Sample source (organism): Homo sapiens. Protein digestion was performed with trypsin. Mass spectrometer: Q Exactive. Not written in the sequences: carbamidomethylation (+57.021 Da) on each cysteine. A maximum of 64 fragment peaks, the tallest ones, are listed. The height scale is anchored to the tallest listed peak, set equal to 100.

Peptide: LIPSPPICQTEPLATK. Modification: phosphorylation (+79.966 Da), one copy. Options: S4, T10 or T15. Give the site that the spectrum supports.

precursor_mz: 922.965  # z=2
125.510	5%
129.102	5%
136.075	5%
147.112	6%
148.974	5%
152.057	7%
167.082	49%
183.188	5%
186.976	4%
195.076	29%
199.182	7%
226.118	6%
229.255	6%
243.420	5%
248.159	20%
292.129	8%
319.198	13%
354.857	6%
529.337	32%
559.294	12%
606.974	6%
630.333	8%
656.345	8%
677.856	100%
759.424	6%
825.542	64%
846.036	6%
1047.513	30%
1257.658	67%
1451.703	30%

y12 2+ at 677.856, y9 at 1047.513 and y11 at 1257.658 can be explained by S4 but not by T10. Agreement with y5 at 529.337, y12 2+ at 677.856 and y11 at 1257.658 is found for S4 but not for T15. The site of modification is S4; the peptide is LIPS(ph)PPICQTEPLATK.

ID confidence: confident
Annotated peaks: 147.112 is y1 | 248.159 is y2 | 319.198 is y3 | 529.337 is y5 | 759.424 is y7 | 1047.513 is y9 | 1257.658 is y11 | 677.856 is y12 2+ | 129.102 is y1-H2O | 199.182 is a2